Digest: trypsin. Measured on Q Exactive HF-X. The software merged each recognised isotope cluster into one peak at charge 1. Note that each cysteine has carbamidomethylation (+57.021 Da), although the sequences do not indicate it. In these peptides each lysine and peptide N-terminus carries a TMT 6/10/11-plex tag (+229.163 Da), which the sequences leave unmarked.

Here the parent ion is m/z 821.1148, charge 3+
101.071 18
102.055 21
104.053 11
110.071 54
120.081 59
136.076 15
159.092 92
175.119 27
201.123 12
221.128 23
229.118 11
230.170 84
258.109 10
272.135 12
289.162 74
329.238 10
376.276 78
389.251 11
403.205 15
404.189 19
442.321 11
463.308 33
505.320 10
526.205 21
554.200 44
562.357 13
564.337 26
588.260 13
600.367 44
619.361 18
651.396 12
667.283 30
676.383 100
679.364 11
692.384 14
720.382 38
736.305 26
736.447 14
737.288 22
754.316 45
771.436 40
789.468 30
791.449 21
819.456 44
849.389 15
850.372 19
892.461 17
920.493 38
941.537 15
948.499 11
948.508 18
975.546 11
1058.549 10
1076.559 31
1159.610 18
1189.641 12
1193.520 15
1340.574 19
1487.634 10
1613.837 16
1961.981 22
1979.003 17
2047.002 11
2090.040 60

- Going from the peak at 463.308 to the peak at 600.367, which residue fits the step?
  The gap is 137.059, which matches histidine (H), residue mass 137.059.

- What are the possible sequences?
  GFASQVEQLISMGANVHSK
Chance of being right: 99%

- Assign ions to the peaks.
  376.28 = y1, 463.31 = y2, 600.37 = y3, 941.54 = y7, 1159.61 = y9, 720.38 = b5, 819.46 = b6, 948.50 = b7, 1076.56 = b8, 1189.64 = b9, 1058.55 = b8-18, 101.07 = immonium Q, 102.06 = immonium E, 104.05 = immonium M, 110.07 = immonium H, 120.08 = immonium F, 230.17 = cleaved tag

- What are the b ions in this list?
  b5, b6, b7, b8 and b9.

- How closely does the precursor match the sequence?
  m/z calculated: 821.1140. Resulting error: +1.0 ppm.

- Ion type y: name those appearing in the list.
  y1, y2, y3, y7 and y9.